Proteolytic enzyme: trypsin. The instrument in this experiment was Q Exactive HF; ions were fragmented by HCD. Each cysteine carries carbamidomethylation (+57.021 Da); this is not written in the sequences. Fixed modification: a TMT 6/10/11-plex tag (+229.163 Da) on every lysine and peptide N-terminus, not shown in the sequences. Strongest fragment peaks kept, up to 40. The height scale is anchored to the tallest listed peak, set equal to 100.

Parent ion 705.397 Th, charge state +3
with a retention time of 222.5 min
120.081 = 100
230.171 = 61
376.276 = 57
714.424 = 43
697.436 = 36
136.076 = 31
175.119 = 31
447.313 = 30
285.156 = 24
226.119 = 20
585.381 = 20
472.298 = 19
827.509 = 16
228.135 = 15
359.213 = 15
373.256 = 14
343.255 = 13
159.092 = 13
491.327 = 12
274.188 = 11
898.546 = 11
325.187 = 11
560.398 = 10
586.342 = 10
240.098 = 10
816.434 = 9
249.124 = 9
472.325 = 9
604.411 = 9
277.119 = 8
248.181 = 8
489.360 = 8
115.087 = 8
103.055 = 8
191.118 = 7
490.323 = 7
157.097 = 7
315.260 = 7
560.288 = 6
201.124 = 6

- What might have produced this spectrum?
  ELLELAFEQDPQVVVR
Certainty: 0.99

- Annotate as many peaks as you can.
  120.081: immonium F, 230.171: intact tag, 714.424: b4, 697.436: y6, 175.119: y1, 226.119: int. PQ, 585.381: b3, 472.298: b2, 827.509: b5, 228.135: int. QV, 359.213: b1, 373.256: y3, 274.188: y2, 898.546: b6, 325.187: int. PQV, 249.124: int. FE-28, 472.325: y4, 277.119: int. FE

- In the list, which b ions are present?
  b1, b2, b3, b4, b5 and b6.

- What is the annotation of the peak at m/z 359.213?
  It is b1 at m/z 359.213: the first residue (E), charge 1+.

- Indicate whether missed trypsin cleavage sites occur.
  None were missed.

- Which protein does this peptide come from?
  ABC1 atypical kinase-like domain-containing protein (EHUX00137_LOCUS16450, A0A7S3S921), residues 81 to 96 (other genes whose proteins hold it: 7).